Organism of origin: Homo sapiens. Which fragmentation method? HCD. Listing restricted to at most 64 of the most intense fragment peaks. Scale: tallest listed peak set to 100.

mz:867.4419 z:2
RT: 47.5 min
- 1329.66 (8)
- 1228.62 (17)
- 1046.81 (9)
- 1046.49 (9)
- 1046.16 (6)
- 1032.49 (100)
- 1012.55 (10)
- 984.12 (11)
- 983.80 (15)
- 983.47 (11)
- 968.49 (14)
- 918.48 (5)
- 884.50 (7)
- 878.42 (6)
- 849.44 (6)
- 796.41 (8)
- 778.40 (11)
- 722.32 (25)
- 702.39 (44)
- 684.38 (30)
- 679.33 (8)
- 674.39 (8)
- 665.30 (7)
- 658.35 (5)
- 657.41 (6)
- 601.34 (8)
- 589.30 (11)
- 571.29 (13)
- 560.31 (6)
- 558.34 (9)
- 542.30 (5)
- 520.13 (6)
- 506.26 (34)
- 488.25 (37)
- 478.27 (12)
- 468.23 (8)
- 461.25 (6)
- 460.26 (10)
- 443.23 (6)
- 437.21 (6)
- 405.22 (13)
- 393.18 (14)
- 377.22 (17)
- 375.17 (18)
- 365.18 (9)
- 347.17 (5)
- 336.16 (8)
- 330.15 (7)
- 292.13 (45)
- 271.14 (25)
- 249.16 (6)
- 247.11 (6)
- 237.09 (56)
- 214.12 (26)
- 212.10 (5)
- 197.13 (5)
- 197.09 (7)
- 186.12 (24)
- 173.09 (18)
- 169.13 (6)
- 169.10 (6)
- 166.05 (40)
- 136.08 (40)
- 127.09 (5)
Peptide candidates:
1. AGYITPVPGGVGPMTVAM(+15.99) (99%)
Molecular formula: C77H124N18O23S2
Share of listed intensity explained: 69%
Cleavages seen: 11 of 17
From protein: Bifunctional methylenetetrahydrofolate dehydrogenase/cyclohydrolase, mitochondrial (MTHFD2, P13995)
Residues: 302-319
Measured neutral mass: 1732.869 Da
Stretches of unproven order: A1-Y3, P6-V7, P8-G9, G10-V11, P13-M14
Marked peaks:
- 166.05: y1 +M(+15.99)
- 237.09: y2 +A
- 336.16: y3 +V
- 437.21: y4 +T
- 665.30: y6 +PM
- 722.32: y7 +G
- 878.42: y9 +GV
- 1032.49: y11 +PG
- 1228.62: y13 +PV
- 1329.66: y14 +T
- 292.13: b3 +AGY
- 405.22: b4 +I
- 506.26: b5 +T
- 702.39: b7 +PV
- 1012.55: b11
- 173.09: y2-CH4SO
- 968.49: y11-CH4SO
- 488.25: b5-H2O
- 684.38: b7-H2O
- 377.22: a4
- 478.27: a5
- 674.39: a7
- 169.13: int. PV-CO
- 197.13: int. PV
- 212.10: int. PGG
- 214.12: int. GGV
- 271.14: int. GGVG
- 330.15: int. PMT
- 136.08: Imm-Y